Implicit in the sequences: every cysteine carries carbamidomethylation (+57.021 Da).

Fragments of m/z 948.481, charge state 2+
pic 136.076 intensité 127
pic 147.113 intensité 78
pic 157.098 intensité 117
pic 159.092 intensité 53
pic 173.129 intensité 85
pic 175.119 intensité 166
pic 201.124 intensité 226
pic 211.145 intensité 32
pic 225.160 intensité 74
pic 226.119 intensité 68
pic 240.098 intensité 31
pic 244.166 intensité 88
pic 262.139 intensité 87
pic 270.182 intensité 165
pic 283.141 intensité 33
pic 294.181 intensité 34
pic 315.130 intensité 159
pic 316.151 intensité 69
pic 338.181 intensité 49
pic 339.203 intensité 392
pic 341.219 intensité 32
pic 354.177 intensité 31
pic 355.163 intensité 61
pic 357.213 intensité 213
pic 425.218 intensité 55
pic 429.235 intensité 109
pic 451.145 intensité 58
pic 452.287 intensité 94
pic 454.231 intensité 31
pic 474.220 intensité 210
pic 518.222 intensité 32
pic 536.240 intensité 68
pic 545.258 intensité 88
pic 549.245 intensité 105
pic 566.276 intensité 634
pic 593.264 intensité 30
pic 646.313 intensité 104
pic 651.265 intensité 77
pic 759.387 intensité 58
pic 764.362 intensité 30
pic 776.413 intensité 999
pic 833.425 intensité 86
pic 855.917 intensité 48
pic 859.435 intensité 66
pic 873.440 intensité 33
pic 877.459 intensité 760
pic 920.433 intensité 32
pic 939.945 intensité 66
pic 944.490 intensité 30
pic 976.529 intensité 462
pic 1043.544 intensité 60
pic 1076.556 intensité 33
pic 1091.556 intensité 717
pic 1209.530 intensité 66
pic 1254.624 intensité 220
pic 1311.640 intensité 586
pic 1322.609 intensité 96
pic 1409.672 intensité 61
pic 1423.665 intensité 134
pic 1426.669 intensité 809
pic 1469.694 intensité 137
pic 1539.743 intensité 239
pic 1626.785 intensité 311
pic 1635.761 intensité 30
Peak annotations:
mz,ion
175.119,y1 +R
338.181,y2 +Y
566.276,y4 +PM
776.413,y6 +PL
877.459,y7 +T
976.529,y8 +V
1091.556,y9 +D
1254.624,y10 +Y
1311.640,y11 +G
1426.669,y12 +D
1539.743,y13 +L
1626.785,y14 +S
157.098,b2 +GV
270.182,b3 +I
357.213,b4 +S
920.433,b9
549.245,y4-NH3
759.387,y6-NH3
339.203,b4-H2O
452.287,b5-H2O
173.129,internal IS-CO
201.124,internal IS
211.145,internal PL
316.151,internal SLD
429.235,internal ISLD
451.145,internal DGYD
136.076,imm. Y
Best hit: GVISLDGYDVTPLPMYR (99%)
PTMs: none | Molecular formula: C86H134N20O26S | Calculated monoisotopic mass: 1894.9499 Da | Protein: Lipopolysaccharide export system ATP-binding protein LptB (LMG27198_01710, A0A9W6LQF6) | Observed mass: 1894.947 Da | Stretches of unproven order: G1-V2, P12-L13, P14-M15

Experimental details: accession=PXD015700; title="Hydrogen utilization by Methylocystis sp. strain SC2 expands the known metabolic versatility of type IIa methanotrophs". Material from Methylocystis hydrogenophila was analysed. Sample conditions: strain: SC2; material: cells. Digestion: trypsin. For these measurements the instrument was Q Exactive.